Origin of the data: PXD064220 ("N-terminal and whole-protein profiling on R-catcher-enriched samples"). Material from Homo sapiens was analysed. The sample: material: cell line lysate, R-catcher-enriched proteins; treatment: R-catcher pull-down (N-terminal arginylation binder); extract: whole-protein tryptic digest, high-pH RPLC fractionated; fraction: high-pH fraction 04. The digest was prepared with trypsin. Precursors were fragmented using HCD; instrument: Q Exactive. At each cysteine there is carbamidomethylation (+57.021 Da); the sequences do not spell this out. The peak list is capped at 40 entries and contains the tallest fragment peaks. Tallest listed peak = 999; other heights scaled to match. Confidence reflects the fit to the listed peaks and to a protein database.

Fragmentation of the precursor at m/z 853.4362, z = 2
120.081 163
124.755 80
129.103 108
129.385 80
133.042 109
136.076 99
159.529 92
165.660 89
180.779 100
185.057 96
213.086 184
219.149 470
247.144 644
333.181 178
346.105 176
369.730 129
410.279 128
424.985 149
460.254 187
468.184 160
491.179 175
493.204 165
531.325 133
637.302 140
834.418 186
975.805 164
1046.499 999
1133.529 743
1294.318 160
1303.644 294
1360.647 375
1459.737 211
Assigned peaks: 834.42 y7, 1046.50 y9 +PD, 1133.53 y10 +S, 1303.64 y12 +GL, 1360.65 y13 +G, 1459.74 y14 +V, 247.14 b2 +VF, 460.25 b5 +VGG, 129.10 y1-H2O, 219.15 a2, 213.09 int(PD), 120.08 imm. F
Candidates, best first:
#1 VFVGGLSPDTSEEQIK (90%)
Modified residues: none | Chemical formula: C75H120N18O27 | Error: +0.5 ppm | Share of listed intensity explained: 64% | Backbone bonds with an ion: 7 of 15 | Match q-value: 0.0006 | From protein: Heterogeneous nuclear ribonucleoprotein D-like (HNRNPDL, O14979) | Observed mass: 1704.858 Da